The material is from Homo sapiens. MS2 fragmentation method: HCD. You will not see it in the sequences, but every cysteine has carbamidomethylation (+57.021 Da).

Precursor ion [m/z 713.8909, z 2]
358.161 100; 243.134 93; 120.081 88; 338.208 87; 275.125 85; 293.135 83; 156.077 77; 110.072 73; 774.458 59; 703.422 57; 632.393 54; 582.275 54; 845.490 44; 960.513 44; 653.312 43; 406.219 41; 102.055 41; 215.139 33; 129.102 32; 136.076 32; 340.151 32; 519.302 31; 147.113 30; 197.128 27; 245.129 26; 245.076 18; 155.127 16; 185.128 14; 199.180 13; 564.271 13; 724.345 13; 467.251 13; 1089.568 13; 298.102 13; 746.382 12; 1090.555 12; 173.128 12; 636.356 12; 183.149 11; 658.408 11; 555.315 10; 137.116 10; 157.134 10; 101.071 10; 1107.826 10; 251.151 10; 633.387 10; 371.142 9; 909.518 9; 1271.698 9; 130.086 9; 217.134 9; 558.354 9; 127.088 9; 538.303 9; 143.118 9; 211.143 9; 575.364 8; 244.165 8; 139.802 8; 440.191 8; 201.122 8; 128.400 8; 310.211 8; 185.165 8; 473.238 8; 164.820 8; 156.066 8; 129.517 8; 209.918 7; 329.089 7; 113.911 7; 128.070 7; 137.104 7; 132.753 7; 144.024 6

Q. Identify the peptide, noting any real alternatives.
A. (-17.03)-QILEDAAALIIHH (confident)

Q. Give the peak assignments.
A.
358.161 → int(LED)
243.134 → int(LE)
338.208 → b3+
275.125 → y2-H2O+
293.135 → y2+
156.077 → y1+
110.072 → H immonium
774.458 → y7+
703.422 → y6+
632.393 → y5+
582.275 → b5+
845.490 → y8+
960.513 → y9+
653.312 → b6+
406.219 → y3+
102.055 → E immonium
215.139 → int(LE-CO)
340.151 → int(LED-H2O)
519.302 → y4+
197.128 → a2+
245.076 → int(ED)
185.128 → int(AL)
564.271 → b5-H2O+
724.345 → b7+
467.251 → b4+
1089.568 → y10+
636.356 → b12++
157.134 → int(AL-CO)
101.071 → Q immonium
251.151 → int(IH)
1271.698 → b12+
310.211 → a3+